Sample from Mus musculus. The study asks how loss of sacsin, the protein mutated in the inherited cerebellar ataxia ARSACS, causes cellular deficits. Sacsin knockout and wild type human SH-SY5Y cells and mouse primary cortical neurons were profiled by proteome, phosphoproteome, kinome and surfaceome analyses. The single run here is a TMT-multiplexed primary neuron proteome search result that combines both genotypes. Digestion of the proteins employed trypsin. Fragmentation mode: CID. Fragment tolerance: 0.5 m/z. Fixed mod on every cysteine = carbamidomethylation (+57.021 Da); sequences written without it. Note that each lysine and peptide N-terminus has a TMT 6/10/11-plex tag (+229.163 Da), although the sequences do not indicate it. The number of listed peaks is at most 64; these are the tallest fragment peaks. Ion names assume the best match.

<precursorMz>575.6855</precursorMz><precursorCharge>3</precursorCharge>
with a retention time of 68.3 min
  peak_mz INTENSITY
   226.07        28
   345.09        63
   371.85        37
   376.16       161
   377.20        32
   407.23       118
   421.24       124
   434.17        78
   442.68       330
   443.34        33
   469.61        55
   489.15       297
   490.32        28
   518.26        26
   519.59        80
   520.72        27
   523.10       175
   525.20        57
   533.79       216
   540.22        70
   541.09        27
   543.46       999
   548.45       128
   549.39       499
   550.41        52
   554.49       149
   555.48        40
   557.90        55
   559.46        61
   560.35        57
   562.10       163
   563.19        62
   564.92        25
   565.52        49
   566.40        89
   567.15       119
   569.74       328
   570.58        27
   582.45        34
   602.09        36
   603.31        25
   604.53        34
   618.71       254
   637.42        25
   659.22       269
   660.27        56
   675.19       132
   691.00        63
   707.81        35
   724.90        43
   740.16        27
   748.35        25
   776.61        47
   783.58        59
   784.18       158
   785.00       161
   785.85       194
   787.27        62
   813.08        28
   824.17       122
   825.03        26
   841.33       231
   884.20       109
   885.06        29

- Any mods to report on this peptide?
  No, none.

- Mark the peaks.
  376.16: y1+ +K, 489.15: y2+ +L, 659.22: y4+ +GL, 787.27: y5+ +Q, 884.20: y6+ +P, 442.68: y6++, 345.09: b1+ +D, 841.33: b6+, 421.24: b6++, 469.61: b7++ +P, 533.79: b8++ +Q, 562.10: b9++ +G, 618.71: b10++ +L, 675.19: b11++ +L, 569.74: precursor-H2O+++, 377.20: y1+ 13C, 490.32: y2+ 13C, 660.27: y4+ 13C, 885.06: y6+ 13C

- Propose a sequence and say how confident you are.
  1) DRGPSVPQGLLK [0.99]

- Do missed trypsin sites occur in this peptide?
  1 in total, after R2.

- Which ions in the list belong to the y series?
  y1, y2, y4, y5 and y6.